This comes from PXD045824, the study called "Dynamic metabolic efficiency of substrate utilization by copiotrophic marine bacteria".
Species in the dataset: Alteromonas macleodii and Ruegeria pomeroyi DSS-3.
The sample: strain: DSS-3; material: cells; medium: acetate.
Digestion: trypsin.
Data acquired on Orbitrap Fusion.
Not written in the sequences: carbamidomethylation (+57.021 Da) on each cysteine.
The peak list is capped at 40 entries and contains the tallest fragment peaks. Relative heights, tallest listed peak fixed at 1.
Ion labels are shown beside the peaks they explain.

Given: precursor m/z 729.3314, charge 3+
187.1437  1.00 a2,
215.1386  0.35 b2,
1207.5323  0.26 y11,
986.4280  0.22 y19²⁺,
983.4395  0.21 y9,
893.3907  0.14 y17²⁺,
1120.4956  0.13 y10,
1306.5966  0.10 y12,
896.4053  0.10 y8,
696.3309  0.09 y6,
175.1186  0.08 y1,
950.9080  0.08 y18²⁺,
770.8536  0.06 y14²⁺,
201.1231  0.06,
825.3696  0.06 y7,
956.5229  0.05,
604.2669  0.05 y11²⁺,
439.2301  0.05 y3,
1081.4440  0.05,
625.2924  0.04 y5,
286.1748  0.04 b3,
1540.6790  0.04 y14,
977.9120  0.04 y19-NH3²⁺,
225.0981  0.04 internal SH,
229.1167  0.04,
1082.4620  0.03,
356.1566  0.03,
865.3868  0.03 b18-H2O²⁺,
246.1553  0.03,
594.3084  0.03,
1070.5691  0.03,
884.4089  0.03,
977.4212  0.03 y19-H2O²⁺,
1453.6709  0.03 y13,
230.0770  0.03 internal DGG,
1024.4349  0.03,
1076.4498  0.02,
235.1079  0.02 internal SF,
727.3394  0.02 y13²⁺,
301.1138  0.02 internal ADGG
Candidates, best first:
#1 TLADGGMSFVSHSAEAGETYR (99%)
Monoisotopic mass: 2184.9746 Da | Error: -1.0 ppm | Backbone bonds with an ion: 15 of 20 | From protein: TRAP dicarboxylate transporter, DctP subunit, putative (SPO1465, Q5LTE9) | Protein's organism: Ruegeria pomeroyi